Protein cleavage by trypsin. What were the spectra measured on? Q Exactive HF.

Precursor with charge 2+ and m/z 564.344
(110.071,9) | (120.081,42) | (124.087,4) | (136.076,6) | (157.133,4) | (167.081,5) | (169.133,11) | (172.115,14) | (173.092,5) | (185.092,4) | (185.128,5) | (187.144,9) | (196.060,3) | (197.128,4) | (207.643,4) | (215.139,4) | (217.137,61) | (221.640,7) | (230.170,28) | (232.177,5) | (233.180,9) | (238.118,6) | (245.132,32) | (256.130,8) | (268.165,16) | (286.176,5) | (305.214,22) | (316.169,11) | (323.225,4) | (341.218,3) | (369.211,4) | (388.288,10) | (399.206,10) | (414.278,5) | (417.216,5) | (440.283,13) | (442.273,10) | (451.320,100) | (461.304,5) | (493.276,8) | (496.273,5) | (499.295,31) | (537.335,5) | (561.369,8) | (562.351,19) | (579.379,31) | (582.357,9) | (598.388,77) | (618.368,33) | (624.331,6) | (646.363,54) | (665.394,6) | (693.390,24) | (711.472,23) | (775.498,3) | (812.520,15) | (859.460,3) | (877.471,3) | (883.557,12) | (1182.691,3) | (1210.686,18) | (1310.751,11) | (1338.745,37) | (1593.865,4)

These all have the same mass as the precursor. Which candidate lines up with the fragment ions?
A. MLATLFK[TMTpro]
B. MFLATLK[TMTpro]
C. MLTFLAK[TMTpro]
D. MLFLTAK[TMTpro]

The peptide is MLATLFK[TMTpro] (A).

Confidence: 98%
Marked peaks: 451.320 is y1+ | 598.388 is y2+ | 711.472 is y3+ | 812.520 is y4+ | 883.557 is y5+ | 245.132 is b2+ | 316.169 is b3+ | 417.216 is b4+ | 399.206 is b4-H2O+ | 217.137 is a2+ | 157.133 is internal-LA-CO | 173.092 is internal-AT | 185.128 is internal-LA | 187.144 is internal-TL-CO | 197.128 is internal-TL-H2O | 215.139 is internal-TL | 268.165 is internal-LAT-H2O | 286.176 is internal-LAT | 120.081 is immonium F | 305.214 is tag ion